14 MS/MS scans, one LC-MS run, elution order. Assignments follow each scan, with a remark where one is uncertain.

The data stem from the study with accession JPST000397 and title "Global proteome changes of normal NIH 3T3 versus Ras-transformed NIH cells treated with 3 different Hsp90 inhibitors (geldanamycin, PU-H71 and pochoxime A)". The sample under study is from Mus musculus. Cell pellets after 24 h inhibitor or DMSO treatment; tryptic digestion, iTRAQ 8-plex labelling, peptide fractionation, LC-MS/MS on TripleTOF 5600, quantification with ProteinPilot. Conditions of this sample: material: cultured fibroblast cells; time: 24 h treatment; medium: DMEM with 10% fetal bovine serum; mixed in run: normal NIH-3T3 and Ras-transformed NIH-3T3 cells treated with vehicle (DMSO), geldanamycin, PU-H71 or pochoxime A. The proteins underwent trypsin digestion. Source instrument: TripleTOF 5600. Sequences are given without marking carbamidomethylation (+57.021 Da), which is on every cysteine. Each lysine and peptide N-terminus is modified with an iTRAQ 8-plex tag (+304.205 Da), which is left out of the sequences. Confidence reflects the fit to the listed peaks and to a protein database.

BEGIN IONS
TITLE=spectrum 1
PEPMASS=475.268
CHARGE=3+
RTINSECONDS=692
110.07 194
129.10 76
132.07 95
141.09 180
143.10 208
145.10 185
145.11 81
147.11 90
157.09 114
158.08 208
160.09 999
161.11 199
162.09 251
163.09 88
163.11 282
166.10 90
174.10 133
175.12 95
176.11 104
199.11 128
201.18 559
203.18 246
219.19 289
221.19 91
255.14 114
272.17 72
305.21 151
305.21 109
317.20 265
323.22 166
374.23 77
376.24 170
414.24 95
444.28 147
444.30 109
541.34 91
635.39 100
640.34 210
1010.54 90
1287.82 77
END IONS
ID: RPPEPEAAPR
Estimated confidence: 90%
Could also be: -
Modified residues: only the fixed ones | Chemical formula: C55[13C]7H102N19[15N]O18 | Calculated mass: 1422.7886 Da | Cleavages seen: 4 of 9 | Measured neutral mass: 1422.782 Da
Assigned peaks: {"y1": 175.12, "y2": 272.17, "y4": 414.24, "y6": 640.34, "b6": 1010.54, "y2-NH3": 255.14, "b2-NH3": 541.34, "cleaved tag": 305.21}

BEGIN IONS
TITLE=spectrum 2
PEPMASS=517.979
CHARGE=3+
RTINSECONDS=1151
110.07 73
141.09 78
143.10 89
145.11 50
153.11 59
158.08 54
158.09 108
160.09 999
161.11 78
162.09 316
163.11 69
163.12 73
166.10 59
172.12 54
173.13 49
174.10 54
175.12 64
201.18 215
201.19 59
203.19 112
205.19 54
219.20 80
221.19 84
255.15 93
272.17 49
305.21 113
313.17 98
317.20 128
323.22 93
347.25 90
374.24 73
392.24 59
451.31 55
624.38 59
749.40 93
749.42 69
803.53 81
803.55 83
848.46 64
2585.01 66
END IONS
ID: SLEDVKPR
Estimated confidence: 90%
Could also be: -
Modified residues: only the fixed ones | Chemical formula: C54[13C]14H118N18[15N]2O20 | Calculated mass: 1550.9242 Da | Cleavages seen: 4 of 7 | Measured neutral mass: 1550.915 Da
Assigned peaks: {"y1": 175.12, "y2": 272.17, "y4": 803.53, "b4": 749.40, "b5": 848.46, "y1-NH3": 158.09, "y2-NH3": 255.15, "cleaved tag": 305.21}

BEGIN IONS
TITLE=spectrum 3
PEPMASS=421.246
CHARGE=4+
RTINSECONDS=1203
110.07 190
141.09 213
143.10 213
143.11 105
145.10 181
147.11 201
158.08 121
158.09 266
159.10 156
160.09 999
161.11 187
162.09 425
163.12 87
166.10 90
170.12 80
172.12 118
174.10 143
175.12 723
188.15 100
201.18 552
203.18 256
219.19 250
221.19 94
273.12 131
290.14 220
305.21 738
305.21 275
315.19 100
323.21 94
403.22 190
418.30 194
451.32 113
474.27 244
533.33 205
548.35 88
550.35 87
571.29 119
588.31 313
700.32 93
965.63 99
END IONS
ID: LDKENAIDR
Estimated confidence: 50%
Could also be: LDKENALDR (50%)
Leucine and isoleucine cannot be told apart here.
Measured neutral mass: 1680.955 Da
Assigned peaks, taking the likeliest candidate: {"y1": 175.12, "y2": 290.14, "y3": 403.22, "y4": 474.27, "y5": 588.31, "b1": 418.30, "b2": 533.33, "b3": 965.63, "y2-NH3": 273.12, "y5-NH3": 571.29, "y6-NH3": 700.32, "cleaved tag": 305.21}

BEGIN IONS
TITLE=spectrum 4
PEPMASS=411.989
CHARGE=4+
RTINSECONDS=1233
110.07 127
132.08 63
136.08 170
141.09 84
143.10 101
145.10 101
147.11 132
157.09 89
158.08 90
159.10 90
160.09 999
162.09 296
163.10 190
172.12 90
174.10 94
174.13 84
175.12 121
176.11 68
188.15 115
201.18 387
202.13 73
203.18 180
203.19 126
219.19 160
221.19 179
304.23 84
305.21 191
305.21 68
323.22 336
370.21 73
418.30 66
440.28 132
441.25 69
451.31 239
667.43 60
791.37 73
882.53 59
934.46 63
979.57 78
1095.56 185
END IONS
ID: YRDGIADVK
Estimated confidence: 90%
Could also be: -
Modified residues: only the fixed ones | Chemical formula: C59[13C]14H121N19[15N]2O21 | Calculated mass: 1643.9456 Da | Cleavages seen: 3 of 8 | Measured neutral mass: 1643.927 Da
Assigned peaks: {"y1": 451.31, "b3(2+)": 370.21, "b7": 1095.56, "a1": 440.28, "imm(Y)": 136.08, "cleaved tag": 305.21}

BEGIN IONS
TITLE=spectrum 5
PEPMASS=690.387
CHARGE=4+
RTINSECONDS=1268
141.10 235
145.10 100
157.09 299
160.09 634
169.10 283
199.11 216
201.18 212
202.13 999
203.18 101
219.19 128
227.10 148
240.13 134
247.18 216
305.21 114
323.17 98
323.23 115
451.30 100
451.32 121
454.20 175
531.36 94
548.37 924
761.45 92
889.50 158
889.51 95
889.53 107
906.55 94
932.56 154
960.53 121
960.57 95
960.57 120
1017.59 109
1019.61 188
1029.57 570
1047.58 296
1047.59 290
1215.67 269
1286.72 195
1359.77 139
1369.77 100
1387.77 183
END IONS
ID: RAASAAGASPAATPAAPESGTIPK
Estimated confidence: 90%
Could also be: -
Modified residues: only the fixed ones | Chemical formula: C105[13C]14H200N34[15N]2O38 | Calculated mass: 2757.5235 Da | Cleavages seen: 10 of 23 | Measured neutral mass: 2757.519 Da
Assigned peaks: {"y1": 451.32, "y2": 548.37, "y6": 906.55, "b5": 761.45, "b7": 889.51, "b8": 960.57, "b9": 1047.58, "b11": 1215.67, "b12": 1286.72, "b13": 1387.77, "y6-NH3": 889.53, "y7-H2O": 1017.59, "b9-H2O": 1029.57, "b13-H2O": 1369.77, "a8": 932.56, "a13": 1359.77, "int(PAA)": 240.13}

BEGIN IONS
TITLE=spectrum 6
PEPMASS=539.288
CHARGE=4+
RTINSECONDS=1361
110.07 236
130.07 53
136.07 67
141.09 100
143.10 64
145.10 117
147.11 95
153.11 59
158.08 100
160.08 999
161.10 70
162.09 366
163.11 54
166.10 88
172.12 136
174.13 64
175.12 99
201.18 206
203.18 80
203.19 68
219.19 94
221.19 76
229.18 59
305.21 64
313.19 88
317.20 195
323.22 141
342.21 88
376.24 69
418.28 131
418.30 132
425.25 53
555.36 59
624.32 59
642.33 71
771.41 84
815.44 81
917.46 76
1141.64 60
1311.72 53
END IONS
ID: LHQLSGSDQLEATAHSR
Estimated confidence: 90%
Could also be: -
Modified residues: only the fixed ones | Chemical formula: C83[13C]7H148N29[15N]O31 | Calculated mass: 2153.1132 Da | Cleavages seen: 5 of 16 | Measured neutral mass: 2153.123 Da
Assigned peaks: {"y1": 175.12, "y6": 642.33, "b1": 418.30, "b2": 555.36, "b3(2+)": 342.21, "y6-H2O": 624.32, "imm(H)": 110.07, "cleaved tag": 305.21}

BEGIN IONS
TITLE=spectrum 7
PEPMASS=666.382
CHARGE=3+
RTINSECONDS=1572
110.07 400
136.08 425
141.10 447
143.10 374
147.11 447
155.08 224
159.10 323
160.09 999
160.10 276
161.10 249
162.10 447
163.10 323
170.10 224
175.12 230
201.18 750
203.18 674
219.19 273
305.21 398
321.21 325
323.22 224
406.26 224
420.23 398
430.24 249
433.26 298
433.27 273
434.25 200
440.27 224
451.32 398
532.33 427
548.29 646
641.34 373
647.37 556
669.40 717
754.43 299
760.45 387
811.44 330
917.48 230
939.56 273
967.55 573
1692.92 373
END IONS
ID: QVHIGQLYSTDK
Estimated confidence: 99%
Could also be: -
Modified residues: only the fixed ones | Chemical formula: C75[13C]14H145N23[15N]2O26 | Calculated mass: 1996.1203 Da | Cleavages seen: 7 of 11 | Measured neutral mass: 1996.124 Da
Assigned peaks: {"y1": 451.32, "y4": 754.43, "y5": 917.48, "b1": 433.27, "b2": 532.33, "b3": 669.40, "b6": 967.55, "a6": 939.56, "imm(H)": 110.07, "imm(Y)": 136.08}

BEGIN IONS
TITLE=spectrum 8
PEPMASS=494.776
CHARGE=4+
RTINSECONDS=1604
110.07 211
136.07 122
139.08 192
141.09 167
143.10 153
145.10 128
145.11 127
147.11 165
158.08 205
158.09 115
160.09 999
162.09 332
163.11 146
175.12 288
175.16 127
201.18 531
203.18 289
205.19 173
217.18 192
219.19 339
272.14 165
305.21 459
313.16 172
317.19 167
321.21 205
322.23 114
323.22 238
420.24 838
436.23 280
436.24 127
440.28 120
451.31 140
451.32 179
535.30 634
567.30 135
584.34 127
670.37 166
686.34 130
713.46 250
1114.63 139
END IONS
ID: DFKDNNVVFNR
Estimated confidence: 99%
Could also be: -
Modified residues: only the fixed ones | Chemical formula: C74[13C]14H138N24[15N]2O25 | Calculated mass: 1975.0737 Da | Cleavages seen: 6 of 10 | Measured neutral mass: 1975.075 Da
Assigned peaks: {"y1": 175.12, "y3": 436.23, "y4": 535.30, "b1": 420.24, "b2": 567.30, "b4": 1114.63, "y1-NH3": 158.09, "y2-NH3": 272.14}

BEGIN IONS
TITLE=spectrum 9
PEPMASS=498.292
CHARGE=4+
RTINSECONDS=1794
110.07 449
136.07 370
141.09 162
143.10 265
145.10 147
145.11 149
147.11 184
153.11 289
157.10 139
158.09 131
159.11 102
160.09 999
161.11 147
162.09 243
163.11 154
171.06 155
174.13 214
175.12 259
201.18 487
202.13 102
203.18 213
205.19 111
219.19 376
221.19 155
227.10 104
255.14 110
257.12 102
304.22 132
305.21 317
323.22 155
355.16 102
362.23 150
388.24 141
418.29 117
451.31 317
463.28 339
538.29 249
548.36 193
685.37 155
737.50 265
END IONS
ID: KLTPEQFYVTR
Estimated confidence: 90%
Could also be: -
Modified residues: only the fixed ones | Chemical formula: C78[13C]14H148N22[15N]2O24 | Calculated mass: 1989.1509 Da | Cleavages seen: 4 of 10 | Measured neutral mass: 1989.139 Da
Assigned peaks: {"y1": 175.12, "y4": 538.29, "y5": 685.37, "b1": 737.50, "imm(Y)": 136.07}

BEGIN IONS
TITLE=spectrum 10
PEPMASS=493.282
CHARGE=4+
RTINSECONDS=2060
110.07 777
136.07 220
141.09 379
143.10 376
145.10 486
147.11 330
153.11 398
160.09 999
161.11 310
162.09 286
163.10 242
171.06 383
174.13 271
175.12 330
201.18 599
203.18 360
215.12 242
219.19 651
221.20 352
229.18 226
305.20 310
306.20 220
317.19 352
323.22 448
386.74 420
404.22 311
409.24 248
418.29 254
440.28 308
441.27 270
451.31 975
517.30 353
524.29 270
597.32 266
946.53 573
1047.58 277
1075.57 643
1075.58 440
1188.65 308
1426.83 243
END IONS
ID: RQVEEEIM(+15.99)ALK
Estimated confidence: 99%
Could also be: -
Modified residues: oxidation on M8 | Chemical formula: C71[13C]14H148N22[15N]2O26S | Calculated mass: 1969.1128 Da | Cleavages seen: 5 of 10 | Measured neutral mass: 1969.099 Da
Assigned peaks: {"y1": 451.31, "b4(2+)": 409.24, "b5": 946.53, "b6": 1075.57, "b7": 1188.65}

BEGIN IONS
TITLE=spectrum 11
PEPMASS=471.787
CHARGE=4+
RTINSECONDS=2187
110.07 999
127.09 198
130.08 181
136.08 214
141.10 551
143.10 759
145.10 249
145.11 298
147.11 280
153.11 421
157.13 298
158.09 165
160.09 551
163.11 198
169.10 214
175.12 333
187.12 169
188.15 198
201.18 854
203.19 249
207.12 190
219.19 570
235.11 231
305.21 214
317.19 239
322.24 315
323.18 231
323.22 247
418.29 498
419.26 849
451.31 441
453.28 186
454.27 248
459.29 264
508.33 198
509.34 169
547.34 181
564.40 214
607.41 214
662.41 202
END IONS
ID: NLKEELQVFR
Estimated confidence: 90%
Could also be: -
Modified residues: only the fixed ones | Chemical formula: C71[13C]14H142N22[15N]2O23 | Calculated mass: 1883.1090 Da | Cleavages seen: 4 of 9 | Measured neutral mass: 1883.119 Da
Assigned peaks: {"y1": 175.12, "y5": 662.41, "b1": 419.26, "b4(2+)": 547.34, "y5-NH3(2+)": 323.18}

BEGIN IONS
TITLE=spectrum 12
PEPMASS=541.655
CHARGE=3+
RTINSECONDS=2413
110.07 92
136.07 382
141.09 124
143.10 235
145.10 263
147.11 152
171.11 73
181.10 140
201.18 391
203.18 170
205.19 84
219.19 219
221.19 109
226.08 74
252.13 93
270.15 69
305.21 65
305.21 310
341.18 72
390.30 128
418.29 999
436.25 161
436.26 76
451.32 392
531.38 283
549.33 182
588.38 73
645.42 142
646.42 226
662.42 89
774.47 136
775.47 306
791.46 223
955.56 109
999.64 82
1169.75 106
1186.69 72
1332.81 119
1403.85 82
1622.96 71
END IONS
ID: MILEIMHK
Estimated confidence: 99%
Could also be: -
Modified residues: only the fixed ones | Chemical formula: C59[13C]14H127N17[15N]2O17S2 | Calculated mass: 1621.9509 Da | Cleavages seen: 5 of 7 | Measured neutral mass: 1621.943 Da
Assigned peaks: {"y1": 451.32, "y2": 588.38, "b2": 549.33, "b3": 662.42, "b4": 791.46, "parent": 1622.96, "imm(H)": 110.07, "cleaved tag": 305.21}

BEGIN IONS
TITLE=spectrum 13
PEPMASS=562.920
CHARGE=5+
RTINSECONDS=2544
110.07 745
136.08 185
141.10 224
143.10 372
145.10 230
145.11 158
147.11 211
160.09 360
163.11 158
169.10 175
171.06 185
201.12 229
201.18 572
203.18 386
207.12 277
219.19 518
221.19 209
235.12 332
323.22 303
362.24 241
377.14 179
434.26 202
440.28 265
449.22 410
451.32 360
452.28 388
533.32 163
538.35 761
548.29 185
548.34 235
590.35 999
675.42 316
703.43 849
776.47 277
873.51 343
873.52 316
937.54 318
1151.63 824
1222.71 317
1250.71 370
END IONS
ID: GLDIPHVDVVVNFDIPTHSK
Estimated confidence: 99%
Could also be: -
Modified residues: only the fixed ones | Chemical formula: C114[13C]14H204N32[15N]2O36 | Calculated mass: 2809.5588 Da | Cleavages seen: 11 of 19 | Measured neutral mass: 2809.564 Da
Assigned peaks: {"y1": 451.32, "y2": 538.35, "y3": 675.42, "y4": 776.47, "y5": 873.51, "b1": 362.24, "b3": 590.35, "b4": 703.43, "b6": 937.54, "b8": 1151.63, "b9": 1250.71, "a9": 1222.71, "int(PH)": 235.12, "int(PHVD)": 449.22, "imm(H)": 110.07}

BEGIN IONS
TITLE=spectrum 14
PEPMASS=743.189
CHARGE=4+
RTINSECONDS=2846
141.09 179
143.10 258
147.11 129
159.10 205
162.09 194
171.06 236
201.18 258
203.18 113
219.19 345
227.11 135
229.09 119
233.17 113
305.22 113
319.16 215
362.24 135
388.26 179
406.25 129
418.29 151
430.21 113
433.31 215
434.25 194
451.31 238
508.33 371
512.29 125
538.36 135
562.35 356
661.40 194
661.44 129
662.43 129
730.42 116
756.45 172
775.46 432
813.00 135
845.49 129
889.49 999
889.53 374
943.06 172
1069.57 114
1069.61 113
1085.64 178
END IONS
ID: TVGVNNPVFLLDEVDKLGK
Estimated confidence: 99%
Could also be: -
Modified residues: only the fixed ones | Chemical formula: C114[13C]21H225N32[15N]3O38 | Calculated mass: 2968.7365 Da | Cleavages seen: 9 of 18 | Measured neutral mass: 2968.727 Da
Assigned peaks: {"y1": 451.31, "y2": 508.33, "y8(2+)": 756.45, "y9(2+)": 813.00, "y11(2+)": 943.06, "b1": 406.25, "b3": 562.35, "b5": 775.46, "b6": 889.49, "b8": 1085.64}